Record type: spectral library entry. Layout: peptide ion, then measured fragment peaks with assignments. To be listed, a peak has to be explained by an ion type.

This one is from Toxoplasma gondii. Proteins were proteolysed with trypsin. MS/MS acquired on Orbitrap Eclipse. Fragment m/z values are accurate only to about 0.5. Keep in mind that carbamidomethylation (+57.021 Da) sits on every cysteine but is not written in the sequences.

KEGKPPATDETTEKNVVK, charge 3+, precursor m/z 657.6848
(129.09, 100) <y1-H2O+>|(147.16, 21) <y1+>|(246.17, 14) <y2+>|
(443.29, 23) <b4+>|(512.31, 13) <a5+>|(578.12, 13) <b11++>|
(765.07, 97) <y14++>|(857.69, 19) <y16++>|(922.27, 15) <y17++>
How sure: firm